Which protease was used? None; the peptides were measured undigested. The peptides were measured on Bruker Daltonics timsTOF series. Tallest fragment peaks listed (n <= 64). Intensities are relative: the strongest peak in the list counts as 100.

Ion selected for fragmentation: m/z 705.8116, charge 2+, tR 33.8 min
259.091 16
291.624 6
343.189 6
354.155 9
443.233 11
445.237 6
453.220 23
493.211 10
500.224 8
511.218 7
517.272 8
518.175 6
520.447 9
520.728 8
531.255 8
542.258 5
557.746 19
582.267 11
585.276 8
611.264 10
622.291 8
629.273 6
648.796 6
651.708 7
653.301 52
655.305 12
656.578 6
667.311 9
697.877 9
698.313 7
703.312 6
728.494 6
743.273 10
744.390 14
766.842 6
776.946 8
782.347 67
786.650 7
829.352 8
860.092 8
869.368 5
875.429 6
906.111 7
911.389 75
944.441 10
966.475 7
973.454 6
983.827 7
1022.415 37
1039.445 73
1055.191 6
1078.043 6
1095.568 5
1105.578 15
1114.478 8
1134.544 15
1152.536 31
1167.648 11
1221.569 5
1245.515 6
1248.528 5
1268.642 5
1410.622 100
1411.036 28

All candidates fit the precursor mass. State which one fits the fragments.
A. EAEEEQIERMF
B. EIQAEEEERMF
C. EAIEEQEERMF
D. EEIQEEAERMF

Selected: D, EEIQEEAERMF. How many b and y ions match? 6 for A, 7 for B, 6 for C and 14 for D.

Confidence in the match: high
Fragment matches: 453.220 y3 +RMF; 582.267 y4 +E; 653.301 y5 +A; 782.347 y6 +E; 911.389 y7 +E; 1039.445 y8 +Q; 1152.536 y9 +I; 259.091 b2 +EE; 500.224 b4 +IQ; 629.273 b5 +E; 829.352 b7 +EA; 1114.478 b9 +ER; 557.746 b9^2+; 1245.515 b10 +M; 1022.415 y8-NH3; 511.218 y8-H2O^2+; 611.264 b5-H2O; 1410.622 p